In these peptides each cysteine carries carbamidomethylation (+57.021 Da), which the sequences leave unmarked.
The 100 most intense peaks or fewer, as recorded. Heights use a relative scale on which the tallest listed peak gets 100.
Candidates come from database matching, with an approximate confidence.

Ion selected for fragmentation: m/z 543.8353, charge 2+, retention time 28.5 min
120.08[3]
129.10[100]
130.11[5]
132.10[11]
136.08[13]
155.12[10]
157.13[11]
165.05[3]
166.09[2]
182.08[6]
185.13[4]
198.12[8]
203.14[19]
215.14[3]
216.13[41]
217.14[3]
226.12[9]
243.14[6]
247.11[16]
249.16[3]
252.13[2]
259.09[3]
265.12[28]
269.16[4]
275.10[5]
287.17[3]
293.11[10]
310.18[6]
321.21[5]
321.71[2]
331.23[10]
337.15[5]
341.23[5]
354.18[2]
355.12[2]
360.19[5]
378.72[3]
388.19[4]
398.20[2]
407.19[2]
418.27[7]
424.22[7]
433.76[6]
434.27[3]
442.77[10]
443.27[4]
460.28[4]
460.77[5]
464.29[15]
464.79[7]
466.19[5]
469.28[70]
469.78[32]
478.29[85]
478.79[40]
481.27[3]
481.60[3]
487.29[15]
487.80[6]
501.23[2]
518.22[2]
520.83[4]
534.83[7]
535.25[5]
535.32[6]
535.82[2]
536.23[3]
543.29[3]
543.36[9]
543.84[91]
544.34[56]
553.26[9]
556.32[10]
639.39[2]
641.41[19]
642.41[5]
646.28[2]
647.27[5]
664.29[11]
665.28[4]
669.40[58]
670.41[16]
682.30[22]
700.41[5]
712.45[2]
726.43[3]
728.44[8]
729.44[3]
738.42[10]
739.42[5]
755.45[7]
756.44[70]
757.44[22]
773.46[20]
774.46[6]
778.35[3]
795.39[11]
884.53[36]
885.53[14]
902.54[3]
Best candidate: AIRQSISKAL
Est. probability: 0.99
Modified residues: none | Calculated mass: 1085.6557 Da | Share of listed intensity explained: 55% | Bond coverage: 7 of 9 | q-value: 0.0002 | Order not shown by the fragments: A1-I2, Q4-S5
What each peak is: 132.10: y1, 157.13: a2, 185.13: b2, 198.12: int. SK-H2O, 203.14: y2, 216.13: int. SK, 217.14: int. SK isotope, 269.16: int. SKA-H2O, 287.17: int. SKA, 331.23: y3, 341.23: b3, 378.72: b7++, 418.27: y4, 433.76: b8-H2O++, 434.27: b8-H2O++ isotope, 442.77: b8++, 443.27: b8++ isotope, 478.29: b9++, 478.79: b9++ isotope, 534.83: precursor-H2O++, 535.32: precursor-NH3++, 535.82: precursor-NH3++ isotope, 543.84: precursor++, 544.34: precursor++ isotope, 556.32: b5, 641.41: a6, 642.41: a6 isotope, 669.40: b6, 670.41: b6 isotope, 728.44: a7, 729.44: a7 isotope, 738.42: b7-H2O, 739.42: b7-H2O isotope, 756.44: b7, 757.44: b7 isotope, 884.53: b8, 885.53: b8 isotope, 902.54: y8
Further peaks fit a co-eluting peptide: EYIEENKY (2+), giving 182.08: y1, 293.11: b2, 310.18: y2, 424.22: y3, 553.26: y4, 682.30: y5, 795.39: y6

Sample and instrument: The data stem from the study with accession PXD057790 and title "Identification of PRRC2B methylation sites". The sample was obtained from Homo sapiens. Experimental condition: strain: HEK 293T; extract: chymotrypsin digest. Enzyme used for proteolysis: chymotrypsin. The instrument was Q Exactive, and the fragmentation method was HCD.